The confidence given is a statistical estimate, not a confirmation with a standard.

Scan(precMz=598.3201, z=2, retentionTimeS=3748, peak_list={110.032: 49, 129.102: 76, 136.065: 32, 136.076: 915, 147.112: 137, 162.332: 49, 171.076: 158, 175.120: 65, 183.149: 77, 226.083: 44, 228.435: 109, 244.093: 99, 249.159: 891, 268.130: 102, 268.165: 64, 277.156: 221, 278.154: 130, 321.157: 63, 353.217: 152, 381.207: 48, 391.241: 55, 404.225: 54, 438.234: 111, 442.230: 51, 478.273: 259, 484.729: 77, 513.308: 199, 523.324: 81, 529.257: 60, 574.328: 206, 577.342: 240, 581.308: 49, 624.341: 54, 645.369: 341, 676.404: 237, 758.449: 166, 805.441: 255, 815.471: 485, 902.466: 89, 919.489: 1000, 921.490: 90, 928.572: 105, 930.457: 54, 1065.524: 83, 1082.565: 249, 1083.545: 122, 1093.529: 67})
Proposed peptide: LYNEVVSLMK (secure, 99%)
Modified residues: none | Molecular formula: C54H90N12O16S | Monoisotopic mass: 1194.6318 Da | Backbone bonds with an ion: 9 of 9 | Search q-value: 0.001 | Source protein: Lysosomal acid lipase/cholesteryl ester hydrolase (Lipa, Q64194) | Position in protein: 385-394 | Precursor neutral mass: 1194.626 Da | Order taken from the database: none
Peak annotations: y1-H2O (129.102), Imm-Y (136.076), y1 (147.112), int(NE-H2O) (226.083), int(NE) (244.093), a2 (249.159), b2 (277.156), y2 (278.154), y3 (391.241), int(NEVV) (442.230), y4 (478.273), y5 (577.342), y6 (676.404), y7 (805.441), y8-NH3 (902.466), y8 (919.489), y9-NH3 (1065.524), y9 (1082.565)

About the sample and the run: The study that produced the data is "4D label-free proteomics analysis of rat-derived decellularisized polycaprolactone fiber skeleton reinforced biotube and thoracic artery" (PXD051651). Origin (species): Rattus norvegicus. Sample details: material: decellularized polycaprolactone fiber reinforced biotube. Peptides were produced with trypsin as the protease. How were the spectra acquired? On Orbitrap Fusion, using HCD.